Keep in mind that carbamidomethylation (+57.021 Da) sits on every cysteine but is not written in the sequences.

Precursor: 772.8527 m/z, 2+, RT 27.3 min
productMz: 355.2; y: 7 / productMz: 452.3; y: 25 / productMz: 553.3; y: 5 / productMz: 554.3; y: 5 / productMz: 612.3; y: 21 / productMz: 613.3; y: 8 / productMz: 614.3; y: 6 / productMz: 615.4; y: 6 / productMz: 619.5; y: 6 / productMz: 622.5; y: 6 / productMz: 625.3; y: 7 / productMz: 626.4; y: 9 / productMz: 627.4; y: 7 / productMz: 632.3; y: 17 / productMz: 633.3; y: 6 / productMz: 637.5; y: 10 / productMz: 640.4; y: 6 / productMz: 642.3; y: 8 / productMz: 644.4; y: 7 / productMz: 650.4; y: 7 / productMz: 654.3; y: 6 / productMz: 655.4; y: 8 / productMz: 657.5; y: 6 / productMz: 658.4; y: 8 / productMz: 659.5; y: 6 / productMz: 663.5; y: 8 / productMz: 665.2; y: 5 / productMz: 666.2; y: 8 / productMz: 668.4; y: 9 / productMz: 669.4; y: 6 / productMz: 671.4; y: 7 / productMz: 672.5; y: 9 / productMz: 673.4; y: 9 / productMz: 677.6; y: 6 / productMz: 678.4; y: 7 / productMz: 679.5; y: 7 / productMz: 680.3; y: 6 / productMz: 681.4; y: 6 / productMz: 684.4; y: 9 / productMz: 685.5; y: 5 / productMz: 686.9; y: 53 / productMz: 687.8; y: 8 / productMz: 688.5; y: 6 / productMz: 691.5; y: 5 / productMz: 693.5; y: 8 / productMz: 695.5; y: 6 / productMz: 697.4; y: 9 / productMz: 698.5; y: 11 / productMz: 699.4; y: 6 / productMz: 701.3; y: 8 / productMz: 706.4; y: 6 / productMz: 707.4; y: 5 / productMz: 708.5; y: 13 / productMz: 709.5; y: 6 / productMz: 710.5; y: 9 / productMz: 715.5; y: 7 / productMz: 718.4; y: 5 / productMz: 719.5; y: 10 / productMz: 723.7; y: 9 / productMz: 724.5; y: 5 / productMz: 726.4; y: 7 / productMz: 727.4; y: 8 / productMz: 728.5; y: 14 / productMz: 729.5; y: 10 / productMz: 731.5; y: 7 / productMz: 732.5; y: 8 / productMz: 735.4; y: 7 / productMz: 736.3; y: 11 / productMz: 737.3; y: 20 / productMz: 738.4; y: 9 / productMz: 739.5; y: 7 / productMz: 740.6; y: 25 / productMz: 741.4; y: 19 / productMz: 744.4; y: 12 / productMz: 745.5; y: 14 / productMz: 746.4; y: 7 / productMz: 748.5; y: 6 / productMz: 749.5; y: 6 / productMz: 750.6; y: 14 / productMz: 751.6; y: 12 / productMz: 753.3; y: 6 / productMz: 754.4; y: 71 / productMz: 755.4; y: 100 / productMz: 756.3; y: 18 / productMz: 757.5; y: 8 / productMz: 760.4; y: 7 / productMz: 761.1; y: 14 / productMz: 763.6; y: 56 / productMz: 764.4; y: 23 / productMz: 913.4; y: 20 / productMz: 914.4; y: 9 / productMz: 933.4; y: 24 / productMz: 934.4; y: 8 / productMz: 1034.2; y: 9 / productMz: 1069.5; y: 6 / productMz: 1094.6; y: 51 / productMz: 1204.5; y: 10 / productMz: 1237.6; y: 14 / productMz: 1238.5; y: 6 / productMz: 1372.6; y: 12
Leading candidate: CM[Oxidation]PARPGFPSSPAPG - 99%
Mods: oxidation on M2 | Elemental formula: C66H101N19O20S2 | Calculated monoisotopic mass: 1543.6912 Da | Mass error: -0.2 ppm | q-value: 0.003 | Measured neutral mass: 1543.691 Da | Order taken from the database: C1-M2, P3-A4, P6-F8, P9-S11, P12-A13, P14-G15
Peaks accounted for:
- y7, 612.3
- y10, 913.4
- y11, 1069.5
- y13, 1237.6
- b5, 632.3
- b8, 933.4
- b11, 1204.5
- b13, 1372.6
- b13++, 686.9
- a6, 701.3
- precursor-H2O++, 763.6
- y7 M+1, 613.3
- b5 M+1, 633.3
- y10 M+1, 914.4
- b8 M+1, 934.4
- y13 M+1, 1238.5

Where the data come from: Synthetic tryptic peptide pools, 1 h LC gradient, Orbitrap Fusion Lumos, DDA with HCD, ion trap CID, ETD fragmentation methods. Fragmentation method: CID. Expect fragment mass errors of up to 0.5 m/z. Origin: chemical peptide synthesis.